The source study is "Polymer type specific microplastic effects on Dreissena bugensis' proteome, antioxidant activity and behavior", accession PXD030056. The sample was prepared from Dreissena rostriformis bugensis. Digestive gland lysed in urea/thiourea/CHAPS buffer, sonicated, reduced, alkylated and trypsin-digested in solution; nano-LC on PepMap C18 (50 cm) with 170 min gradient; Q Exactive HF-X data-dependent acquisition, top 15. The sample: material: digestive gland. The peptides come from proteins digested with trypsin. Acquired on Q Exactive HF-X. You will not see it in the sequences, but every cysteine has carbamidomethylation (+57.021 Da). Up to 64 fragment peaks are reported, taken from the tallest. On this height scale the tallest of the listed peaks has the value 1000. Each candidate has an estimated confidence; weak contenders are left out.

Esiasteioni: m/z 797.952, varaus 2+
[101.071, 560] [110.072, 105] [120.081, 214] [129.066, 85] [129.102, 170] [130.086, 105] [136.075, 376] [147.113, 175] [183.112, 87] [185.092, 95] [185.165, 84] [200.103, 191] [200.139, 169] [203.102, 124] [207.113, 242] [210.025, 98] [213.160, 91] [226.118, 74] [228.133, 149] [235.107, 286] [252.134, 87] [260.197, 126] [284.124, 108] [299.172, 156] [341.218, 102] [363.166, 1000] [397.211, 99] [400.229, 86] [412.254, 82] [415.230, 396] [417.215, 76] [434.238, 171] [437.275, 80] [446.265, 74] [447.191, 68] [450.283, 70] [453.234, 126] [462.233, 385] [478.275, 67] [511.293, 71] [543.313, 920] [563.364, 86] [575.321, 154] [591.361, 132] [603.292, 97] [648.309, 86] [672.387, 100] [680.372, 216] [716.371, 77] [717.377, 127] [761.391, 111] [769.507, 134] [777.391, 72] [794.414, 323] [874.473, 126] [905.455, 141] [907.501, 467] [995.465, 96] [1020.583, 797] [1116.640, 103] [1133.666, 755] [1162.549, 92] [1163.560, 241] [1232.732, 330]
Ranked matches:
1. YAQVIILNHPGEIK, 99%
Modifications: none
Explained intensity: 73%
Backbone bonds with an ion: 11 of 13
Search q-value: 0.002
Precursor neutral mass: 1593.889 Da
Cleavage: one end was not made by the enzyme
Assigned peaks: immonium Q 101.071, immonium H 110.072, y1-H2O 129.102, y1-NH3 130.086, immonium Y 136.075, y1 147.113, int VI-CO 185.165, int AQ 200.103, int QV-CO 200.139, a2 207.113, int VI 213.160, int QV 228.133, b2 235.107, y2 260.197, int PGE 284.124, int AQV 299.172, int QVI 341.218, b3 363.166, int PGEI 397.211, int AQVI 412.254, a4 434.238, y4 446.265, b4 462.233, int ILNH 478.275, y5 543.313, b5 575.321, y12-NH3^2+ 672.387, y6 680.372, y7-NH3 777.391, y7 794.414, y8 907.501, y9 1020.583, y10-NH3 1116.640, y10 1133.666, y11 1232.732